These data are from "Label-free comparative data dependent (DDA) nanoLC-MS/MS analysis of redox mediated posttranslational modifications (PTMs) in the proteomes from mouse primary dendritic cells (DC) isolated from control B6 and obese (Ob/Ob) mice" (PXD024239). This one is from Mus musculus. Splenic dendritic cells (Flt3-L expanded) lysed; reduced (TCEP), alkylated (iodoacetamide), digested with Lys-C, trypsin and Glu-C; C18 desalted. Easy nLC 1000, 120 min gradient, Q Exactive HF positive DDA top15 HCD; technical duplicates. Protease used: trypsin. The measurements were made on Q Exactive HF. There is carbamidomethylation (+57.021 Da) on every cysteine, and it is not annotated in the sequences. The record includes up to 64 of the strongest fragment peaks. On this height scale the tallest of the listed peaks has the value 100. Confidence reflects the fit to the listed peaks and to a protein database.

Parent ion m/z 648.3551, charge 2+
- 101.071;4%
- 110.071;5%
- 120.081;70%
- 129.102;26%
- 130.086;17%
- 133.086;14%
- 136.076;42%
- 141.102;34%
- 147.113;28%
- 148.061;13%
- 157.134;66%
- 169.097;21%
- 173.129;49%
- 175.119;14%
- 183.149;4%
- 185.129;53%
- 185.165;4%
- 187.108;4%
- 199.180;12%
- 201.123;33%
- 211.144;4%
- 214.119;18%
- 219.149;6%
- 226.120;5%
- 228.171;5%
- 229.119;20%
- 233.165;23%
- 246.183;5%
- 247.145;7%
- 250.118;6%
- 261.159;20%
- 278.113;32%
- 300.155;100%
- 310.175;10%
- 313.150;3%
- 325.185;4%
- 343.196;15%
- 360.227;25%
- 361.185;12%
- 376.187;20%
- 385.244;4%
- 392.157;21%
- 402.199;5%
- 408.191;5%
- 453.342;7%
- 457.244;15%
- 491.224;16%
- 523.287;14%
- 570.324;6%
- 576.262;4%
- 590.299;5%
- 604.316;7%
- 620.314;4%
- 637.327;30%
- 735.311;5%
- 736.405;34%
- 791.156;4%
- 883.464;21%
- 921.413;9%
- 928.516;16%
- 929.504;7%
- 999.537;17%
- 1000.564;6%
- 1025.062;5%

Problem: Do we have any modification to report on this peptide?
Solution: No, none to report.

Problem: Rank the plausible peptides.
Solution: LADLFVNYNVK
Match probability: 0.99

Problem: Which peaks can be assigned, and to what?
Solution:
147.11,y1
246.18,y2
360.23,y3
523.29,y4
637.33,y5
736.41,y6
883.46,y7
185.13,b2
300.16,b3
129.10,y1-H2O
130.09,y1-NH3
228.17,y2-H2O
343.20,y3-NH3
620.31,y5-NH3
157.13,a2
201.12,int(DL-CO)
214.12,int(VN)
219.15,int(FV-CO)
229.12,int(DL)
233.17,int(LF-CO)
247.15,int(FV)
250.12,int(NY-CO)
261.16,int(LF)
278.11,int(NY)
361.19,int(FVN)
376.19,int(DLF)
392.16,int(NYN)
491.22,int(VNYN)
120.08,imm. F
136.08,imm. Y

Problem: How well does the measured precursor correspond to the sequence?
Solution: Calculation gives m/z 648.3533, hence an error of +2.7 ppm.